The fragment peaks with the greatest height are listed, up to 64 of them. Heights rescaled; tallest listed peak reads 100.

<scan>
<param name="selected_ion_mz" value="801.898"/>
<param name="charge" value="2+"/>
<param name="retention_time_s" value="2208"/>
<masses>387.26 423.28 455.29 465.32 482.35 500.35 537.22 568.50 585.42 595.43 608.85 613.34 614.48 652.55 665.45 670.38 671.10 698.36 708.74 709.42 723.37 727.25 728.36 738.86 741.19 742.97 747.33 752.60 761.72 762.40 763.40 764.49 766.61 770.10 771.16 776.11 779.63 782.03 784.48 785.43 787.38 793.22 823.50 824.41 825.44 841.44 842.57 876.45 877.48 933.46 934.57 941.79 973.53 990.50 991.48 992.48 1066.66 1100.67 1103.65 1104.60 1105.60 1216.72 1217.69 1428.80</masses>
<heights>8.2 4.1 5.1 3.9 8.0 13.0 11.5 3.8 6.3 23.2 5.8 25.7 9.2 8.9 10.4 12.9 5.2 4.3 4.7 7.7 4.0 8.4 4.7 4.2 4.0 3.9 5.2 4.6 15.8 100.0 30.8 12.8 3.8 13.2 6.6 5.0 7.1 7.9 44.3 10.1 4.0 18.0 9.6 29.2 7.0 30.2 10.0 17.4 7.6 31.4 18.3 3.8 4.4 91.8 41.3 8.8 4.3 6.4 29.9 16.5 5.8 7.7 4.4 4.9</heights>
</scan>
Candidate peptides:
1. GTDILLGGNPQNM[+15.9949]TR 99%
PTMs: oxidation on M13 | Formula: C65H111N21O24S | Monoisotopic mass: 1601.7832 Da | Intensity explained: 75% | Bond coverage: 9 of 14 | Order not shown by the fragments: G1-I4, P10-Q11, M13-T14
Matched peaks:
mz,ion
387.26,b4
423.28,y3
482.35,b5-H2O
500.35,b5
537.22,y4
585.42,a6
595.43,b6-H2O
608.85,y11²⁺
613.34,b6
614.48,b6 isotope
652.55,b7-H2O
665.45,y5 or y12²⁺
670.38,b7
709.42,b8-H2O
762.40,y6
763.40,y6 isotope
793.22,prec-H2O²⁺
823.50,b9-H2O
824.41,b9-NH3
825.44,b9-NH3 isotope
841.44,b9
842.57,b9 isotope
876.45,y7
877.48,y7 isotope
933.46,y8
934.57,y8 isotope
973.53,y9-NH3
990.50,y9
991.48,y9 isotope
1066.66,b11
1103.65,y10
1104.60,y10 isotope
1216.72,y11
1217.69,y11 isotope
1428.80,b14

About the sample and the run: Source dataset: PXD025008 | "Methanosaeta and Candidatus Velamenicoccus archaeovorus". Sample conditions: run type: fraction series; organism: Methanosaeta and Candidatus Velamenicoccus archaeovorus (enrichment culture); material: cells; medium: methanogenic medium with limonene as carbon source; fraction: gel slice 01. Peptides were produced with trypsin as the protease. Instrument: LTQ Orbitrap Velos; fragmentation: CID. Fragments were measured at unit resolution, so match them within 0.5 m/z.